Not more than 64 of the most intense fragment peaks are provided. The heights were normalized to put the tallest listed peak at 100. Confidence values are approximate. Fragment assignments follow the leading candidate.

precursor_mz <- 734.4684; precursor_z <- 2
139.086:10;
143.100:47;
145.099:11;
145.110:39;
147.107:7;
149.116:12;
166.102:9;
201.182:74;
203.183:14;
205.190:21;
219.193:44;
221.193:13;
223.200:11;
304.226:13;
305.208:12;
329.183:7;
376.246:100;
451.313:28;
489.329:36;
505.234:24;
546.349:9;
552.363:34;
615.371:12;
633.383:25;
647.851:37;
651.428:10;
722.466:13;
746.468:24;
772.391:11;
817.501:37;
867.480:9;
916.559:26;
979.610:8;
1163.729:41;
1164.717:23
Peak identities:
451.313 y1 +K(itraq8)
552.363 y2 +T
651.428 y3 +V
722.466 y4 +A
979.610 y7 +GSL
376.246 b1 +(itraq8)-A
489.329 b2 +L
546.349 b3 +G
633.383 b4 +S
746.468 b5 +L
817.501 b6 +A
916.559 b7 +V
615.371 b4-H2O
305.208 tag ion
Candidates:
1. (itraq8)-ALGSLAVTK(itraq8) (firm)
Elemental formula: C52[13C]14H118N16[15N]2O18 | Calculated monoisotopic mass: 1466.9282 Da | Precursor mass error: -4.0 ppm | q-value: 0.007 | Measured neutral mass: 1466.922 Da | Peptide ends: one end was not made by the enzyme | Residues the ladder does not order: none

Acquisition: The digest was prepared with trypsin. Source instrument: Q Exactive.